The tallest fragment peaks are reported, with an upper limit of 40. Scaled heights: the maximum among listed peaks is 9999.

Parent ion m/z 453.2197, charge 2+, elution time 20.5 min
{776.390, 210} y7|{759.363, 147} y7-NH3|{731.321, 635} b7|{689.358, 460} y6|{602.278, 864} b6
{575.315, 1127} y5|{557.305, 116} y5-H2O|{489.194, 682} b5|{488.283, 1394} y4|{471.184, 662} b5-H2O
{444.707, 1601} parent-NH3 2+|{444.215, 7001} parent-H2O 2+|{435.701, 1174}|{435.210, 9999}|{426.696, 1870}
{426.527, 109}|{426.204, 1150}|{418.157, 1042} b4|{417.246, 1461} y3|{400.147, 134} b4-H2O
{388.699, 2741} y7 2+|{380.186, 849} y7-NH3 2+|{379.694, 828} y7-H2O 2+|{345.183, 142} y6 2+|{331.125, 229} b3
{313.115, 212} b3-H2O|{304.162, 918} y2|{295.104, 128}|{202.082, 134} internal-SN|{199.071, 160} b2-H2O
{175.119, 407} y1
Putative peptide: [+42.0106]-SSNSALER (99%)
Molecular formula: C35H60N12O16
Intensity explained: 63%
Backbone bonds with an ion: 7 of 7
From protein: A-type ATP synthase subunit E (atpE, A0A060HIZ5)
Residues: 2-9
Measured neutral mass: 904.425 Da

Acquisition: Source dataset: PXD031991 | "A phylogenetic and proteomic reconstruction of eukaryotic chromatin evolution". Protease: trypsin. Instrument used: Orbitrap Fusion Lumos. Fragmentation used: CID.